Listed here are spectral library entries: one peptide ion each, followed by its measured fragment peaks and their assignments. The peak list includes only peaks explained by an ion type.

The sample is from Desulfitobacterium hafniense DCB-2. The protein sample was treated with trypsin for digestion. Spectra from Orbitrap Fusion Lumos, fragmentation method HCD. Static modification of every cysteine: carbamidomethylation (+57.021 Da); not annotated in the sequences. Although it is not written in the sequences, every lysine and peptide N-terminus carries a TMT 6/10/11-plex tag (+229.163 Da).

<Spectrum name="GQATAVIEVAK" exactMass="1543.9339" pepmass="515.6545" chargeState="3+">
<peak_list>
  <p mz="101.071" intensity="3" label="immonium Q"/>
  <p mz="102.055" intensity="3" label="immonium E"/>
  <p mz="215.140" intensity="5" label="int IE-CO"/>
  <p mz="230.171" intensity="21" label="cleaved tag"/>
  <p mz="243.135" intensity="10" label="int IE"/>
  <p mz="287.193" intensity="2" label="b1"/>
  <p mz="376.278" intensity="55" label="y1"/>
  <p mz="387.257" intensity="2" label="a2"/>
  <p mz="415.252" intensity="9" label="b2"/>
  <p mz="447.315" intensity="71" label="y2"/>
  <p mz="458.295" intensity="2" label="a3"/>
  <p mz="486.290" intensity="9" label="b3"/>
  <p mz="546.384" intensity="40" label="y3"/>
  <p mz="559.343" intensity="4" label="a4"/>
  <p mz="569.327" intensity="16" label="b4-H2O"/>
  <p mz="587.338" intensity="30" label="b4"/>
  <p mz="630.380" intensity="12" label="a5"/>
  <p mz="640.365" intensity="6" label="b5-H2O"/>
  <p mz="657.417" intensity="7" label="y4-H2O"/>
  <p mz="658.375" intensity="100" label="b5"/>
  <p mz="675.427" intensity="34" label="y4"/>
  <p mz="729.449" intensity="9" label="a6"/>
  <p mz="757.444" intensity="70" label="b6"/>
  <p mz="788.511" intensity="12" label="y5"/>
  <p mz="870.528" intensity="10" label="b7"/>
  <p mz="999.571" intensity="9" label="b8"/>
</peak_list>
</Spectrum>
Match probability: 0.99

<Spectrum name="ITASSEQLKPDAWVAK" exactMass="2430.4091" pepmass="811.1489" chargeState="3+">
<peak_list>
  <p mz="159.093" intensity="2" label="immonium W"/>
  <p mz="213.088" intensity="3" label="int PD"/>
  <p mz="230.172" intensity="100" label="cleaved tag"/>
  <p mz="258.125" intensity="2" label="int AW"/>
  <p mz="284.126" intensity="7" label="int PDA"/>
  <p mz="315.262" intensity="18" label="a1"/>
  <p mz="343.257" intensity="20" label="b1"/>
  <p mz="376.279" intensity="19" label="y1"/>
  <p mz="444.306" intensity="13" label="b2"/>
  <p mz="447.316" intensity="29" label="y2"/>
  <p mz="470.207" intensity="5" label="int PDAW"/>
  <p mz="487.348" intensity="3" label="a3"/>
  <p mz="515.343" intensity="10" label="b3"/>
  <p mz="546.386" intensity="16" label="y3"/>
  <p mz="569.276" intensity="2" label="int PDAWV"/>
  <p mz="570.350" intensity="3" label="int KPD"/>
  <p mz="602.376" intensity="9" label="b4"/>
  <p mz="671.398" intensity="3" label="b5-H2O"/>
  <p mz="686.927" intensity="6" label="y8^2"/>
  <p mz="689.409" intensity="6" label="b5"/>
  <p mz="708.932" intensity="23" label="b9^2"/>
  <p mz="732.466" intensity="9" label="y4"/>
  <p mz="743.468" intensity="2" label="y9^2"/>
  <p mz="790.457" intensity="4" label="a6"/>
  <p mz="800.442" intensity="2" label="b6-H2O"/>
  <p mz="803.504" intensity="23" label="y5"/>
  <p mz="814.973" intensity="19" label="b11^2"/>
  <p mz="818.452" intensity="12" label="b6"/>
  <p mz="850.492" intensity="5" label="b12^2"/>
  <p mz="918.523" intensity="7" label="a7"/>
  <p mz="943.533" intensity="3" label="b13^2"/>
  <p mz="946.512" intensity="18" label="b7"/>
  <p mz="993.067" intensity="2" label="b14^2"/>
  <p mz="1015.585" intensity="35" label="y7"/>
  <p mz="1045.096" intensity="4" label="y15^2"/>
  <p mz="1045.598" intensity="5" label="y15^2+i"/>
  <p mz="1059.597" intensity="10" label="b8"/>
  <p mz="1372.845" intensity="2" label="y8"/>
  <p mz="1416.858" intensity="2" label="b9"/>
</peak_list>
</Spectrum>
Match probability: 0.99